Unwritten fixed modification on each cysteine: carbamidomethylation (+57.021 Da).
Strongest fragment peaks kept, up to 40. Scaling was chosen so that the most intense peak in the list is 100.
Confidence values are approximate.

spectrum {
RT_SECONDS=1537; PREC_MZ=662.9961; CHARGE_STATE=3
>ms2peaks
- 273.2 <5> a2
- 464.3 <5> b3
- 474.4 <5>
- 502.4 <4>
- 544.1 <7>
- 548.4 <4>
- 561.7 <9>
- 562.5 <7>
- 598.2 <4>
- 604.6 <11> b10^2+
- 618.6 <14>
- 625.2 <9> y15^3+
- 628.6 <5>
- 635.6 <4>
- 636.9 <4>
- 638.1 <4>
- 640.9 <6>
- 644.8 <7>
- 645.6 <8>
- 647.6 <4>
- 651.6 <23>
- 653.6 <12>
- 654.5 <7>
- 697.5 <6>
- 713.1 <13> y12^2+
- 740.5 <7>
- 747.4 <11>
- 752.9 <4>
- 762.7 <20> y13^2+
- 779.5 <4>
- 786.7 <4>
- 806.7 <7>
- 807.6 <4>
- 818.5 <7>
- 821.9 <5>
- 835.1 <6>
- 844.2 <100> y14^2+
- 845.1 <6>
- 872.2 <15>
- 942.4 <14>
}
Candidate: NWYVVHTYSGYENKVK (prob. 90%)
Mods: none
Formula: C93H131N23O26
Calculated mass: 1985.9636 Da
Error: +1.5 ppm
Explained intensity: 41%
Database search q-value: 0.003
Protein: Transcription termination/antitermination protein NusG (nusG, Q06795)
Protein's organism: Bacillus subtilis
Precursor neutral mass: 1985.966 Da

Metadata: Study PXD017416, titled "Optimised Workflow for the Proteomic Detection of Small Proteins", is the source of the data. The analysed material came from Bacillus subtilis subsp. subtilis str. 168. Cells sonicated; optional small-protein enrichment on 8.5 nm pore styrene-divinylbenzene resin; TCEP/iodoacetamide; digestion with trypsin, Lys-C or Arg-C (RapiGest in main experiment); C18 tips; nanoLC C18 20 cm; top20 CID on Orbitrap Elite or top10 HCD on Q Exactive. Experimental condition: strain: 168 trp+; material: cells (intracellular proteins); extract: Arg-C digest; method: LTQ Orbitrap Elite, CID. Enzymatic digestion was performed using trypsin. Fragmented by CID. Fragment tolerance: 0.5 m/z.